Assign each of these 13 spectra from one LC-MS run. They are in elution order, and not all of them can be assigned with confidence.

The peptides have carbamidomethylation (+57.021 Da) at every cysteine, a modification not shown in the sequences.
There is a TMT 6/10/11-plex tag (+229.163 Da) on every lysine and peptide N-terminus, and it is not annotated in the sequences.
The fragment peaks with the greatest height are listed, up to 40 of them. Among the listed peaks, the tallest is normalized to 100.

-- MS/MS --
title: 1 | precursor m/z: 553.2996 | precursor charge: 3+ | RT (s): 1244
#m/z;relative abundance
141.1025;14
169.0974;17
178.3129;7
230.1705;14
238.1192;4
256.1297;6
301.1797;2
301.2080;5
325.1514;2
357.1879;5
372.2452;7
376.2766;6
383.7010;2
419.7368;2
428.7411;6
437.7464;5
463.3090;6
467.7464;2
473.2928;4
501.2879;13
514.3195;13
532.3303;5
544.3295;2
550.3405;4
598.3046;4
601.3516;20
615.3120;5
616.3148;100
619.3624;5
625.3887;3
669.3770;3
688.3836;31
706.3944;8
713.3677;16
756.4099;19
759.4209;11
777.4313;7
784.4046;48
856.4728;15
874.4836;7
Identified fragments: 376.28 = y1; 463.31 = y2; 550.34 = y3; 619.36 = y4; 706.39 = y5; 777.43 = y6; 874.48 = y7; 437.75 = y7^2+; 301.21 = b1; 372.25 = b2; 501.29 = b3; 616.31 = b4; 713.37 = b5; 784.40 = b6; 532.33 = y3-18; 601.35 = y4-18; 301.18 = y4-18^2+; 688.38 = y5-18; 759.42 = y6-18; 856.47 = y7-18; 428.74 = y7-18^2+; 598.30 = b4-18; 473.29 = a3; 756.41 = a6; 141.10 = PA-28 internal; 169.10 = PA internal; 238.12 = PAS-18 internal; 256.13 = PAS internal; 325.15 = PASS[Dehydrated] internal; 230.17 = cleaved tag
Assignment: AAEDPAPASS[Dehydrated]SSK
How sure: low
Alternatives: AAEDPAPASSS[Dehydrated]SK (very low)
Measured neutral mass: 1656.877 Da

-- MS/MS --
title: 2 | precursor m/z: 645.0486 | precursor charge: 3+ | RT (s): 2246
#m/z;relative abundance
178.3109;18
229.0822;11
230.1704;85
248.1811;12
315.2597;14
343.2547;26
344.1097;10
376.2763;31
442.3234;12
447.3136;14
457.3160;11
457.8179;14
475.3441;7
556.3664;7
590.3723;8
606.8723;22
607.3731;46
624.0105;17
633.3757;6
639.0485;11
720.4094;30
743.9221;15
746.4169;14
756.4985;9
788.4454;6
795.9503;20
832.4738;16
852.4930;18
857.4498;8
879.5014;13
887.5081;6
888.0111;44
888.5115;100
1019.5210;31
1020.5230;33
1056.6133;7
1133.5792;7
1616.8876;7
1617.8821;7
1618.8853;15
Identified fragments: 376.28 = y1; 447.31 = y2; 633.38 = y4; 720.41 = y5; 1019.52 = y8; 343.25 = b1; 442.32 = b2; 556.37 = b3; 457.32 = b4^2+; 606.87 = b7^2+; 315.26 = a1; 639.05 = p-17^3+; 230.17 = cleaved tag; 457.82 = b4^2+ M+1; 607.37 = b7^2+ M+1; 1020.52 = y8 M+1
Assignment: LVNKPSDSGEAK at M+1
How sure: fairly high
Matched intensity: 50%
Backbone bonds with an ion: 8 of 11
Measured neutral mass: 1932.124 Da (M+1 peak)

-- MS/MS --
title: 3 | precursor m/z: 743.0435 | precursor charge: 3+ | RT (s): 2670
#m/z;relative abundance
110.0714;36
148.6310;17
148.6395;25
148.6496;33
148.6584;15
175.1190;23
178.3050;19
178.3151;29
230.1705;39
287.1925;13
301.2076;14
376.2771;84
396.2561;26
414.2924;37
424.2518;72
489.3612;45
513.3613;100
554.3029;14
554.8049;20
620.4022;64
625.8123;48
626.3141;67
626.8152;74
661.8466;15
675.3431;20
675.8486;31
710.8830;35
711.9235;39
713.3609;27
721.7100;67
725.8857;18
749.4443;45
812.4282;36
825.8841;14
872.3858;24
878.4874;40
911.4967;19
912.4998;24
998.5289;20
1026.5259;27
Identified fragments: 175.12 = y1; 301.21 = b1; 414.29 = b2; 513.36 = b3; 998.53 = b9; 625.81 = b11^2+; 675.34 = b12^2+; 713.36 = y7-64; 812.43 = y8-64; 911.50 = y9-64; 1026.53 = y10-64; 110.07 = immonium H; 230.17 = cleaved tag; 626.31 = b11^2+ M+1; 626.82 = b11^2+ M+2; 675.85 = b12^2+ M+1; 912.50 = y9-64 M+1
Assignment: ALVPGCGGGHDVVAM[Oxidation]ASPER at M+2
How sure: medium
Measured neutral mass: 2226.109 Da (M+2 peak)

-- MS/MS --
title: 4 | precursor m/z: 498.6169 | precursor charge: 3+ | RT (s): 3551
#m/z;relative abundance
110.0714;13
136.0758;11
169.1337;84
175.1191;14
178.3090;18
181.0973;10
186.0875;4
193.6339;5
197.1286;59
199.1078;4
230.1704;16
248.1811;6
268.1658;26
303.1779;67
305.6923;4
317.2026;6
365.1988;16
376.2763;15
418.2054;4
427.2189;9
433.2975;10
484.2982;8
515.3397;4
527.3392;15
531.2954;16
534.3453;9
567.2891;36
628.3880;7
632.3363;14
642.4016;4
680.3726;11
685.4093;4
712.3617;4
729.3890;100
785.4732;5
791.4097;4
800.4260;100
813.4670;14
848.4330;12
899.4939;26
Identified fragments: 175.12 = y1; 567.29 = y5; 680.37 = y6; 317.20 = b1; 527.34 = b3; 628.39 = b4; 685.41 = b5; 813.47 = b6; 791.41 = y7-17; 848.43 = y8-17; 531.30 = y10-18^2+; 785.47 = a6; 136.08 = immonium Y; 230.17 = cleaved tag
Assignment: SPLTGQIGAYTR at M+1
How sure: high
Matched intensity: 22%
Backbone bonds with an ion: 7 of 11
Measured neutral mass: 1492.829 Da (M+1 peak)

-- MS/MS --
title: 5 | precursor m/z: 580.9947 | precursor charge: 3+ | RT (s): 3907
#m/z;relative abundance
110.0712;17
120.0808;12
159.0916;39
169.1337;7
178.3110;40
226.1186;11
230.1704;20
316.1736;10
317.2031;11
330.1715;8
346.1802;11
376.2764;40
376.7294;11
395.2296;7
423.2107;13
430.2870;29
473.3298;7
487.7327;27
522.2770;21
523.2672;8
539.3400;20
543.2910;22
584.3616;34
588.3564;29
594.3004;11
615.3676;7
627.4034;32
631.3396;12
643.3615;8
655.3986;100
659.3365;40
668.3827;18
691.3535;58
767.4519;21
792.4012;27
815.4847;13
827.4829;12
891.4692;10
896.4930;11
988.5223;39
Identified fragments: 523.27 = y5; 594.30 = y6; 691.35 = y7; 346.18 = y7^2+; 792.40 = y8; 891.47 = y9; 988.52 = y10; 543.29 = y11^2+; 317.20 = b1; 430.29 = b2; 584.36 = b4; 655.40 = b5; 627.40 = a5; 226.12 = PGA internal; 395.23 = PPVT internal; 120.08 = immonium F; 230.17 = cleaved tag
Assignment: SIPGAPPVTPAGSFGR at M+1
How sure: high
Matched intensity: 51%
Backbone bonds with an ion: 10 of 15
Measured neutral mass: 1739.962 Da (M+1 peak)

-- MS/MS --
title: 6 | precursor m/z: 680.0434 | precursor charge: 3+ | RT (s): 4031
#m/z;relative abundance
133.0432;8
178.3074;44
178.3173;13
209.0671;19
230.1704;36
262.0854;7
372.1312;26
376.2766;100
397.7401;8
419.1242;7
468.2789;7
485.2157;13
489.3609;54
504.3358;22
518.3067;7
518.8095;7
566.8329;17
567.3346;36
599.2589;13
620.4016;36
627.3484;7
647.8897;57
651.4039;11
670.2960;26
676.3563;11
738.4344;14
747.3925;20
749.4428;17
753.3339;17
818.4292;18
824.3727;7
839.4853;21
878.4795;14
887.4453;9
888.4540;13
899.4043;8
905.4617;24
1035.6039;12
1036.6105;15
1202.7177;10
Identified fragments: 376.28 = y1; 504.34 = y2; 651.40 = y3; 738.43 = y4; 839.49 = y5; 1035.60 = y7; 518.31 = y7^2+; 566.83 = y8^2+; 676.36 = b4; 747.39 = b5; 818.43 = b6; 905.46 = b7; 887.45 = b7-18; 230.17 = cleaved tag; 518.81 = y7^2+ M+1; 567.33 = y8^2+ M+1; 888.45 = b7-18 M+1; 1036.61 = y7 M+1
Assignment: MVESAASPPVTSFQK at M+1
How sure: high
Matched intensity: 49%
Backbone bonds with an ion: 10 of 14
Measured neutral mass: 2037.108 Da (M+1 peak)

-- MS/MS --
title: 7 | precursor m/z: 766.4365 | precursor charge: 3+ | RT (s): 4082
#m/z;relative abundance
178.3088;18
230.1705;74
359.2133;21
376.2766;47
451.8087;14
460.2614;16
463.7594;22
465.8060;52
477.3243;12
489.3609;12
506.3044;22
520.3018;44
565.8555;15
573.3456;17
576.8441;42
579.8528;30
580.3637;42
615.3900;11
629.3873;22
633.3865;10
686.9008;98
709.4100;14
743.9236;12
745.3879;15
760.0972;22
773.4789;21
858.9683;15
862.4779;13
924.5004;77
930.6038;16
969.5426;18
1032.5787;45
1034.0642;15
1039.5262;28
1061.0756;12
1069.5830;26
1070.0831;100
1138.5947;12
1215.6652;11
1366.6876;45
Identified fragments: 376.28 = y1; 580.36 = y3; 709.41 = y4; 924.50 = y7; 1039.53 = y8; 1138.59 = y9; 1366.69 = y11; 862.48 = y12^2+; 969.54 = y14^2+; 359.21 = b1; 460.26 = b2; 573.35 = b3; 930.60 = b4; 465.81 = b4^2+; 579.85 = b6^2+; 629.39 = b7^2+; 686.90 = b8^2+; 743.92 = b10^2+; 858.97 = b12^2+; 760.10 = p-18^3+; 230.17 = cleaved tag
Assignment: ETIKPMVDGGTEGFK at M+1
How sure: high
Matched intensity: 60%
Backbone bonds with an ion: 11 of 14
Measured neutral mass: 2296.288 Da (M+1 peak)

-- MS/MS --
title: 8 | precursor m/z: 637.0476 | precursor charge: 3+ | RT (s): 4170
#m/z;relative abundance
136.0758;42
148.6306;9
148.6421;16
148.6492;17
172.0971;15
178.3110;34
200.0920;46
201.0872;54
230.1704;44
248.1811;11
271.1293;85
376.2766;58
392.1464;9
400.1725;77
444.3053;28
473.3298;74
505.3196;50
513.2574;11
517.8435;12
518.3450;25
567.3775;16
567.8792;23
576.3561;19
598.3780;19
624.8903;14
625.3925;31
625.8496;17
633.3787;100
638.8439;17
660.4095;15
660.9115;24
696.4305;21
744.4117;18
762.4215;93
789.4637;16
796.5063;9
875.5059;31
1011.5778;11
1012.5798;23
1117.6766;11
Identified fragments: 376.28 = y1; 473.33 = y2; 789.46 = y13^2+; 444.31 = b2; 598.38 = b4; 230.17 = cleaved tag
Assignment: TLPGPVTDPSQLPK at M+1
How sure: medium
Measured neutral mass: 1908.121 Da (M+1 peak)

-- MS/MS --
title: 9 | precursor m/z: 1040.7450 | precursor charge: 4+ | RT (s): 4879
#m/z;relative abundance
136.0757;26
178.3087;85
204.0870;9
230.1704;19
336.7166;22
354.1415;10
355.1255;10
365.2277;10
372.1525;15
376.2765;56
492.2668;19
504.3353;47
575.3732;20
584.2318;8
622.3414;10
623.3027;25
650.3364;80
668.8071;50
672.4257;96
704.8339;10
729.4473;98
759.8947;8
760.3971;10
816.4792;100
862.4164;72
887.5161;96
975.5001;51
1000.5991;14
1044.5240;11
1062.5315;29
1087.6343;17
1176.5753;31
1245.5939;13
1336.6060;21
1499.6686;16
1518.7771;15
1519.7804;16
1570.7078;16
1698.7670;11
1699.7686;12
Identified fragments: 376.28 = y1; 504.34 = y2; 575.37 = y3; 672.43 = y4; 336.72 = y4^2+; 729.45 = y5; 365.23 = y5^2+; 816.48 = y6; 887.52 = y7; 1000.60 = y8; 1087.63 = y9; 1518.78 = y13; 759.89 = y13^2+; 492.27 = b2; 650.34 = b4; 862.42 = b6; 975.50 = b7; 1062.53 = b8; 1176.58 = b9; 1336.61 = b10; 1499.67 = b11; 1570.71 = b12; 1698.77 = b13; 1044.52 = b8-18; 622.34 = a4; 372.15 = QQD internal; 136.08 = immonium Y; 230.17 = cleaved tag; 760.40 = y13^2+ M+1; 1519.78 = y13 M+1; 1699.77 = b13 M+1
Assignment: FDGTPDLSNCYAQVSDNGVQQDPSSCSIASGPAQK at M+1
How sure: fairly high
Alternatives: FDGTPDLSNCYAQVSDN[Deamidated]GVQQDPSSCSIASGPAQK (very low)
Matched intensity: 83%
Backbone bonds with an ion: 20 of 34
Measured neutral mass: 4158.951 Da (M+1 peak)

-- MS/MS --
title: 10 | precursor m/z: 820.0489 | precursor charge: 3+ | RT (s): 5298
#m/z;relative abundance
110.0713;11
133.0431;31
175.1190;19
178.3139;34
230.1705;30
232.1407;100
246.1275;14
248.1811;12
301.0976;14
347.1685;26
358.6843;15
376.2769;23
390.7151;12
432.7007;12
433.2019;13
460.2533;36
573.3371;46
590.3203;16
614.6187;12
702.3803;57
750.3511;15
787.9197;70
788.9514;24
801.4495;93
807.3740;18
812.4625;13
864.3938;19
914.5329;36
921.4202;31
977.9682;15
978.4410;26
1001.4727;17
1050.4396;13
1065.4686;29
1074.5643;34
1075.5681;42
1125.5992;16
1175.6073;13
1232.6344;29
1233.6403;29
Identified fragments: 175.12 = y1; 232.14 = y2; 347.17 = y3; 460.25 = y4; 573.34 = y5; 702.38 = y6; 801.45 = y7; 914.53 = y8; 1074.56 = y9; 1175.61 = y10; 1232.63 = y11; 590.32 = b3; 750.35 = b4; 807.37 = b5; 864.39 = b6; 921.42 = b7; 978.44 = b8; 1065.47 = b9; 1001.47 = b9-64; 133.04 = immonium C(cam); 230.17 = cleaved tag; 1075.57 = y9 M+1; 1233.64 = y11 M+1
Assignment: VM[Oxidation]NCGGGGSCGTCIVEILDGR at M+1
How sure: high
Matched intensity: 71%
Backbone bonds with an ion: 18 of 20
Measured neutral mass: 2457.125 Da (M+1 peak)

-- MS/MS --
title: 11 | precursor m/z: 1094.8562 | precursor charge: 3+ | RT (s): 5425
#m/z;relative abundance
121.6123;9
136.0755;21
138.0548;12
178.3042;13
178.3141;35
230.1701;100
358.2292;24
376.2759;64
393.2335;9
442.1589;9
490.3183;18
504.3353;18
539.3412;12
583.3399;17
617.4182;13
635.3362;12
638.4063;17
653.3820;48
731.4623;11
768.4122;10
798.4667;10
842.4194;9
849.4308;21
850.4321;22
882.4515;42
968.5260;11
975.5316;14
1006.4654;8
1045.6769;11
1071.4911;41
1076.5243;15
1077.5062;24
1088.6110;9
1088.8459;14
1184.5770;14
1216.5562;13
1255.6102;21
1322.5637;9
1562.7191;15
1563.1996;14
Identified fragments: 376.28 = y1; 504.34 = y2; 617.42 = y3; 731.46 = y4; 975.53 = y6; 1088.61 = y7; 358.23 = b1; 583.34 = b3; 842.42 = b6; 1071.49 = b8; 1184.58 = b9; 1255.61 = b10; 1088.85 = p-17^3+; 136.08 = immonium Y; 230.17 = cleaved tag
Assignment: QPQGSDNDLAYEGPDFDDLDENLQK at M+1
How sure: high
Matched intensity: 48%
Backbone bonds with an ion: 12 of 24
Measured neutral mass: 3281.547 Da (M+1 peak)

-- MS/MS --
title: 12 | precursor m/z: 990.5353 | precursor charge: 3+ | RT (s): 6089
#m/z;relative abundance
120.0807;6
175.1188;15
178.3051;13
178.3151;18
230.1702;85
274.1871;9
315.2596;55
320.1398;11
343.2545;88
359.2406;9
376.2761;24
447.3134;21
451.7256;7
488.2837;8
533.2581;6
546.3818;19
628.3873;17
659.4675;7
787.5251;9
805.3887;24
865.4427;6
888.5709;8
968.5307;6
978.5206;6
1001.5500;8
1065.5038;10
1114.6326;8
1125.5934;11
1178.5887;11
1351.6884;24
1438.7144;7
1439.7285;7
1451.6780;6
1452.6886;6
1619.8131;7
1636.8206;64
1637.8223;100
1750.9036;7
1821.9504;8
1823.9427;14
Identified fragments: 376.28 = y1; 447.31 = y2; 546.38 = y3; 659.47 = y4; 787.53 = y6; 888.57 = y7; 805.39 = b6; 1065.50 = b8; 1178.59 = b9; 1451.68 = b12; 230.17 = cleaved tag; 1452.69 = b12 M+1
Assignment: TGSSENPYLSGEIESAVETGALVAK at M+2
How sure: fairly high
Matched intensity: 30%
Backbone bonds with an ion: 10 of 24
Measured neutral mass: 2968.584 Da (M+2 peak)

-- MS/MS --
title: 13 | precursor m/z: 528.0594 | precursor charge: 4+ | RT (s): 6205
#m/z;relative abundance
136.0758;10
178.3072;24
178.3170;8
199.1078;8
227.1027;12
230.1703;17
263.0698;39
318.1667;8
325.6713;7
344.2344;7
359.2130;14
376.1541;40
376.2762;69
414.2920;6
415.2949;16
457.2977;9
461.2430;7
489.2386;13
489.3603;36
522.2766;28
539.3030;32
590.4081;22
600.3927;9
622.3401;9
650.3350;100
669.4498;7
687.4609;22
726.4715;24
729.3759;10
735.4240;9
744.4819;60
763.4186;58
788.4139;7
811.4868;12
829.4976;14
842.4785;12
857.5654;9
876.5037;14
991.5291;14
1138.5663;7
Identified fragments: 376.28 = y1; 489.36 = y2; 590.41 = y3; 687.46 = y4; 344.23 = y4^2+; 744.48 = y5; 857.57 = y6; 359.21 = b1; 522.28 = b2; 650.34 = b3; 763.42 = b4; 876.50 = b5; 991.53 = b6; 1138.57 = b7; 669.45 = y4-18; 726.47 = y5-18; 622.34 = a3; 735.42 = a4; 199.11 = PT internal; 263.07 = DM[Oxidation] internal; 376.15 = IDM[Oxidation] internal; 489.24 = IIDM[Oxidation] internal; 136.08 = immonium Y; 230.17 = cleaved tag
Assignment: EYQIIDM[Oxidation]LIGPTLK at M+1
How sure: high
Matched intensity: 77%
Backbone bonds with an ion: 13 of 13
Measured neutral mass: 2108.208 Da (M+1 peak)

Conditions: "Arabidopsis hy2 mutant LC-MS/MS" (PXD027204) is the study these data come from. Origin (species): Arabidopsis thaliana. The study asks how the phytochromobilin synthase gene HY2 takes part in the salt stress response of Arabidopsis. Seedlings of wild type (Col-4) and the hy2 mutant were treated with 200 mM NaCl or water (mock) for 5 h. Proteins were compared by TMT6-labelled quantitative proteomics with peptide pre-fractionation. Experimental condition: strain: Col-4; material: seedlings; genotype: wild type; medium: half-strength Murashige and Skoog, 1% sucrose, agar; fraction: 5. Protease: trypsin. Measured on Orbitrap Fusion Lumos (HCD).